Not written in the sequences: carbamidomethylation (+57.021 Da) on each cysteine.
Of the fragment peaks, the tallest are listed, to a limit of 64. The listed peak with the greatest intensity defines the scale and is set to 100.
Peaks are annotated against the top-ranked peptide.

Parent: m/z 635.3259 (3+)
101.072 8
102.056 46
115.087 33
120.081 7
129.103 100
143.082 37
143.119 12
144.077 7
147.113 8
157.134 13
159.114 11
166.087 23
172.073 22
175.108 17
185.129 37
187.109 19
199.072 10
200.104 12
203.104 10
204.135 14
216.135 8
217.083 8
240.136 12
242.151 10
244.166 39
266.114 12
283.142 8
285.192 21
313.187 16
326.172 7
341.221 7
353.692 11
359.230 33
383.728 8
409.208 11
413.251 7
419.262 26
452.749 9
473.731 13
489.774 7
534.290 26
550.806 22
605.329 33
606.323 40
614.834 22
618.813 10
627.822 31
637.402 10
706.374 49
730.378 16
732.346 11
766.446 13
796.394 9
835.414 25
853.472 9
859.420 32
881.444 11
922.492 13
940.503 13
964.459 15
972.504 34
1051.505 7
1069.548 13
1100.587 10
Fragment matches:
* 147.113 = y1 +K
* 204.135 = y2 +G
* 419.262 = y4 +SK
* 534.290 = y5 +D
* 605.329 = y6 +A
* 706.374 = y7 +T
* 353.692 = y7^2
* 835.414 = y8 +E
* 964.459 = y9 +E
* 1051.505 = y10 +S
* 732.346 = y14^2
* 796.394 = y15^2 +K
* 881.444 = y17^2 +GI
* 143.082 = b2 +AA
* 200.104 = b3 +G
* 313.187 = b4 +I
* 637.402 = b7 +KPV
* 766.446 = b8 +E
* 383.728 = b8^2
* 853.472 = b9 +S
* 940.503 = b10 +S
* 1069.548 = b11 +E
* 129.103 = y1-H2O
* 187.109 = y2-NH3
* 409.208 = y8-H2O^2
* 473.731 = y9-H2O^2
* 922.492 = b10-H2O
* 115.087 = a2
* 285.192 = a4
* 242.151 = internal-AGI
* 326.172 = internal-PVE
* 102.056 = imm E
Candidates:
1. AAGIKPVESSEETADSKGK [99%]
Modified residues: none
Molecular formula: C79H134N22O32
Calculated monoisotopic mass: 1902.9535 Da
Mass error: +1.3 ppm
Bonds covered: 15 of 18
Measured neutral mass: 1902.956 Da

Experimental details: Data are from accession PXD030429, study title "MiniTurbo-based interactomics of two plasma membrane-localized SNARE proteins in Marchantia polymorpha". Material from Marchantia polymorpha was analysed. The sample was digested using trypsin. For these measurements the instrument was Q Exactive and fragmentation was done by HCD.